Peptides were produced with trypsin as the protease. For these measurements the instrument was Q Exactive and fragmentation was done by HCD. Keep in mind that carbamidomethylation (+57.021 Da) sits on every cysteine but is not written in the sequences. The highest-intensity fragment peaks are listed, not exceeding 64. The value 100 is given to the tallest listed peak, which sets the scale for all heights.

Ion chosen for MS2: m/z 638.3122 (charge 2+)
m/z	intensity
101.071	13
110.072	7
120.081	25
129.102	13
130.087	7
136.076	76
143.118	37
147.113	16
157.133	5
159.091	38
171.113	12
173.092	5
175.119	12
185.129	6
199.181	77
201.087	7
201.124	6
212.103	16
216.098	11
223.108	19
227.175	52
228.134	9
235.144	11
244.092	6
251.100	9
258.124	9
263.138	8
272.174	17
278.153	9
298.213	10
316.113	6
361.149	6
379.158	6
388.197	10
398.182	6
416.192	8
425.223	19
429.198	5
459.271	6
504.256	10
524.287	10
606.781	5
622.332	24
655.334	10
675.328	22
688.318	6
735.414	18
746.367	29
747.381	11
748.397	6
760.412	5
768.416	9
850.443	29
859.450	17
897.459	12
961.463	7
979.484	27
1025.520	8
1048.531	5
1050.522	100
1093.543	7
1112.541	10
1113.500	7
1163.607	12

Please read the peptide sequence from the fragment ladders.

A precursor at m/z 638.3122 with charge 2+ means a neutral mass of 1274.610 Da.

y ions, from the C-terminus, starting at water plus a proton (19.018):
y1 147.113: +128.095 = K
y2 278.153: +131.040 = M
y3 425.223: +147.070 = F
y4 524.287: +99.064 = V
y5 655.334: +131.047 = M
y6 768.416: +113.082 = L/I
y7 897.459: +129.043 = E
y8 1025.520: +128.061 = Q
y9 1112.541: +87.021 = S
What is left from the last y ion to MH+: 163.08 = Y

b series, N-terminal residue first, counted from a proton (1.007):
b2 251.100: +250.093 = a mass that would fit S + Y
b3 379.158: +128.058 = Q

YSQELMVFMK, calculated mass 1274.604 Da, is the peptide that was matched. Caveat: nothing in these steps tells L from I.

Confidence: 99%
Ions assigned:
mz,ion
136.076,immonium Y
120.081,immonium F
425.223,y3
223.108,a2
147.113,y1
129.102,y1-H2O
101.071,immonium Q
897.459,y7
504.256,y8-H2O^2
655.334,y5
1112.541,y9
524.287,y4
278.153,y2
251.100,b2
768.416,y6
1025.520,y8
130.087,y1-NH3
379.158,b3
361.149,b3-H2O
Probable co-eluting peptide: ILAEDIYNAVR, 2+, precursor 638.85. Ions: y1 175.119, b2 227.175, b3 298.213, y4 459.271, y5 622.332, y6 735.414, y7 850.443, y8 979.484, y9 1050.522, y10 1163.607